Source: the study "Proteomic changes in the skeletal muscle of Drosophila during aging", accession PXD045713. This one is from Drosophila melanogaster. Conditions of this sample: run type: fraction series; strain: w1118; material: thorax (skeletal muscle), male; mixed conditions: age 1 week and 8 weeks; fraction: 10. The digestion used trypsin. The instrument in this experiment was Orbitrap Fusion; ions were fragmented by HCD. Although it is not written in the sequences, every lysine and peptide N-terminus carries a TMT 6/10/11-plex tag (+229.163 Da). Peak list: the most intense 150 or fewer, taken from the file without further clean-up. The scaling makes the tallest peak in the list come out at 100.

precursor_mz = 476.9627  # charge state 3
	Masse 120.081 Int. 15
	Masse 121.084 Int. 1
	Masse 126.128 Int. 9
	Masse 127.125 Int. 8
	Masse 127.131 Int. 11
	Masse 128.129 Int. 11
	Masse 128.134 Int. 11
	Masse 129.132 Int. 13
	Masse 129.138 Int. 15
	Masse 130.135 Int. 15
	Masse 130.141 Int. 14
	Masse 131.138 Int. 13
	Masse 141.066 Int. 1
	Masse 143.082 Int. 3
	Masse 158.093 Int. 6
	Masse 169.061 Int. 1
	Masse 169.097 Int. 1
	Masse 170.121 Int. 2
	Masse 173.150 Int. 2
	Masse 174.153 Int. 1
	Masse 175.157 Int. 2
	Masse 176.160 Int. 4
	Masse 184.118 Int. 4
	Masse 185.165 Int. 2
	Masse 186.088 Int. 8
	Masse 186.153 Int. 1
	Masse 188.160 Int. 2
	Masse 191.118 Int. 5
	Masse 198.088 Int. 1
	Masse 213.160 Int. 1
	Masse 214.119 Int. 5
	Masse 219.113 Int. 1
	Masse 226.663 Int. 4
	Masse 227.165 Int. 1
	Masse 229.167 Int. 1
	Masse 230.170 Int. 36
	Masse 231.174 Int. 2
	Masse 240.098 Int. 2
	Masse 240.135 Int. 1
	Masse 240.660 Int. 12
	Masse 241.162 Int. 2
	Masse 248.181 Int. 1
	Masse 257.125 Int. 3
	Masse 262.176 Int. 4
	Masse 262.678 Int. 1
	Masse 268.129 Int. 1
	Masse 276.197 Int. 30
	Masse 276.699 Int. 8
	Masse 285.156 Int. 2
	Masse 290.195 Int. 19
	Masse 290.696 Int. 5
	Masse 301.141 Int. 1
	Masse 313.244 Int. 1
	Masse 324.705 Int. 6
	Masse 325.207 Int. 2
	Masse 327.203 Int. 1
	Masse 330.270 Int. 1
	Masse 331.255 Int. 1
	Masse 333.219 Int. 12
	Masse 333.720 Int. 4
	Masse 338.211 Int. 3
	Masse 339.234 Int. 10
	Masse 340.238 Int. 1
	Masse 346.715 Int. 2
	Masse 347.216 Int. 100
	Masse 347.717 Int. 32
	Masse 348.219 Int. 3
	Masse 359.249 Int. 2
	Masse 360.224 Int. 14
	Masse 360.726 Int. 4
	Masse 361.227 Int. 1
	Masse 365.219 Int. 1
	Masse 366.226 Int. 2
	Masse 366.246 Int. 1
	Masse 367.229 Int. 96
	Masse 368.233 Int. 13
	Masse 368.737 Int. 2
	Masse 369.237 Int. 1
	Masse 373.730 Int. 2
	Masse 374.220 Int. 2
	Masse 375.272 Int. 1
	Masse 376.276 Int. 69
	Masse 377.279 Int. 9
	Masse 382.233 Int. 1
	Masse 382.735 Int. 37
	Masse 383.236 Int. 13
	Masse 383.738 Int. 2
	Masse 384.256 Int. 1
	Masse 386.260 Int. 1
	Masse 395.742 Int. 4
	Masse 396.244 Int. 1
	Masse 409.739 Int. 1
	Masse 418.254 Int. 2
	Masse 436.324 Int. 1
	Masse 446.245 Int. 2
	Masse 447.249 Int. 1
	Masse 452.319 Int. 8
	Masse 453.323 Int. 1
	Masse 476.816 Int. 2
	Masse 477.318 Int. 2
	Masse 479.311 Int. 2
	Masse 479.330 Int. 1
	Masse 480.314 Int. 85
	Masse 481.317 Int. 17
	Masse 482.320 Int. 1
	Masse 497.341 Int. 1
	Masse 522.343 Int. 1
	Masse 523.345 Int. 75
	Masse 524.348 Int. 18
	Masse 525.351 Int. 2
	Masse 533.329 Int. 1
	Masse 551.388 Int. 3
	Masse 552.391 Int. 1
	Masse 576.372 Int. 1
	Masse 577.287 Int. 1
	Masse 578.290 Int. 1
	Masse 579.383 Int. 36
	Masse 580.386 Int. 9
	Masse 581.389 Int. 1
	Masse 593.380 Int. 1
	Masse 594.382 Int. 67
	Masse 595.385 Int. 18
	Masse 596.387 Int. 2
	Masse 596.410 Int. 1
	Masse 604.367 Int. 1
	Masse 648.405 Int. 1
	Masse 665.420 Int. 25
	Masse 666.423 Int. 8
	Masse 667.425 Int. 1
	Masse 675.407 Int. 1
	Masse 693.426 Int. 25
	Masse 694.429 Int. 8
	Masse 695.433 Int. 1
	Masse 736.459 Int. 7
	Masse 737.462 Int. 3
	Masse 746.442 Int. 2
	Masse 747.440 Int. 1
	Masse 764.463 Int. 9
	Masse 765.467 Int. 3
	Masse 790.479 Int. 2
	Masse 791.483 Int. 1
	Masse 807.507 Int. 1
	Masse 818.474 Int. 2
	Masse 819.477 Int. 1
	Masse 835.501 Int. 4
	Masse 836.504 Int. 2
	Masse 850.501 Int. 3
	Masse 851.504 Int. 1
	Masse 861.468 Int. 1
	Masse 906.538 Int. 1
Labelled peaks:
- 120.081: imm(F)
- 121.084: imm(F) isotope
- 126.128: reporter ion
- 127.125: reporter ion
- 127.131: reporter ion
- 128.129: reporter ion
- 128.134: reporter ion
- 129.132: reporter ion
- 129.138: reporter ion
- 130.135: reporter ion
- 130.141: reporter ion
- 131.138: reporter ion
- 143.082: internal-AA
- 158.093: internal-NA-CO
- 184.118: b1^2
- 185.165: internal-LV-CO
- 186.088: internal-NA
- 191.118: internal-AF-CO
- 213.160: internal-LV
- 214.119: internal-VN
- 219.113: internal-AF
- 230.170: cleaved tag
- 231.174: cleaved tag isotope
- 240.660: b2^2
- 241.162: b2^2 isotope
- 257.125: internal-NAA
- 262.176: y2^2
- 262.678: y2^2 isotope
- 285.156: internal-VNA
- 290.195: b3^2
- 290.696: b3^2 isotope
- 327.203: internal-LVN
- 338.211: b4-H2O^2
- 339.234: a1
- 340.238: a1 isotope
- 347.216: b4^2
- 347.717: b4^2 isotope
- 348.219: b4^2 2nd isotope
- 359.249: y1-NH3
- 367.229: b1
- 368.233: b1 isotope
- 369.237: b1 2nd isotope
- 373.730: b5-H2O^2
- 374.220: b5-NH3^2
- 376.276: y1
- 377.279: y1 isotope
- 382.735: b5^2
- 383.236: b5^2 isotope
- 383.738: b5^2 2nd isotope
- 409.739: b6-NH3^2
- 418.254: b6^2
- 452.319: a2
- 453.323: a2 isotope
- 480.314: b2
- 481.317: b2 isotope
- 482.320: b2 2nd isotope
- 523.345: y2
- 524.348: y2 isotope
- 525.351: y2 2nd isotope
- 551.388: a3
- 552.391: a3 isotope
- 576.372: y3-H2O
- 579.383: b3
- 580.386: b3 isotope
- 581.389: b3 2nd isotope
- 594.382: y3
- 595.385: y3 isotope
- 596.387: y3 2nd isotope
- 665.420: y4
- 666.423: y4 isotope
- 667.425: y4 2nd isotope
- 693.426: b4
- 694.429: b4 isotope
- 695.433: b4 2nd isotope
- 736.459: y5
- 737.462: y5 isotope
- 764.463: b5
- 765.467: b5 isotope
- 807.507: a6
- 818.474: b6-NH3
- 819.477: b6-NH3 isotope
- 835.501: b6
- 836.504: b6 isotope
- 850.501: y6
- 851.504: y6 isotope
- 906.538: b7
Ranking:
#1 HLVNAAAFK (very strong, 99%)
PTMs: only the fixed ones | Chemical formula: C61[13C]8H111N15[15N]2O15 | Theoretical neutral mass: 1427.8655 Da | Precursor mass error: +0.6 ppm | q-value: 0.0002 | Protein: Interferon-related developmental regulator 1 (Ifrd1, Q9VQI5) | Position in protein: 399-407 | Precursor neutral mass: 1427.866 Da